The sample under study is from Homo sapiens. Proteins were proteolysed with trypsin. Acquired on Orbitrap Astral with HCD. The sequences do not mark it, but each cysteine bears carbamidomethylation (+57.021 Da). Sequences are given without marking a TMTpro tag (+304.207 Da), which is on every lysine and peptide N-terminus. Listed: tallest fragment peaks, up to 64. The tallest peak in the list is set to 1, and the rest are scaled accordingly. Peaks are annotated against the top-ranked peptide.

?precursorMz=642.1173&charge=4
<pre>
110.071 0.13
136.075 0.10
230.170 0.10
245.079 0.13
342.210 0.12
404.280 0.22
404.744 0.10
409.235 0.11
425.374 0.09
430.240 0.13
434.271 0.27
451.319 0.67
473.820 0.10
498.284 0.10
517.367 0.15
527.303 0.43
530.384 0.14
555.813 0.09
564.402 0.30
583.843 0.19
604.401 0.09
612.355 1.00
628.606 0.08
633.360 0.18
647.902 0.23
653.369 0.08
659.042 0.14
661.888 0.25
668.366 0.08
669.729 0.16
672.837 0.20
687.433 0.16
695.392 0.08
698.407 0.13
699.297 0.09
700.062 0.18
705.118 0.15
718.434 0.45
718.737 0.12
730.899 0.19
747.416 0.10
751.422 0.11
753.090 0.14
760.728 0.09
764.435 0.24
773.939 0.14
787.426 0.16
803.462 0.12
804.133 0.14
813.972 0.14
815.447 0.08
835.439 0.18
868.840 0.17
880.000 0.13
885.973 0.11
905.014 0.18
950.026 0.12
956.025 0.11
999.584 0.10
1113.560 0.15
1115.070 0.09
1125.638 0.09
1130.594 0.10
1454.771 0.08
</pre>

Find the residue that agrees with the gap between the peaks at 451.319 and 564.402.
The difference is 113.083, which corresponds to leucine or isoleucine (L/I), residue mass 113.084.

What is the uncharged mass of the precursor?
From (m/z − 1.00728) × 4 we get 2564.440 Da.

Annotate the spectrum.
451.32,y1
564.40,y2
764.44,y11++
404.28,b1
730.90,b11++
687.43,b4-H2O
787.43,b12++
517.37,b2
813.97,y12++
110.07,H immonium
404.74,y4++
604.40,b3

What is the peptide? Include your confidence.
VISTM[Oxidation]SVGIDHLALDEIK
Probability: 99%
Competing matches: -

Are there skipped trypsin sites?
Count: 0.

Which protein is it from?
Glyoxylate reductase/hydroxypyruvate reductase (GRHPR, Q9UBQ7), residues 77 to 94.

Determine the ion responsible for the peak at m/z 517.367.
For m/z 517.367, the assignment is b2: the first 2 residues (VI), charge 1+.

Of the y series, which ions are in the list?
y1, y2, y4, y11 and y12.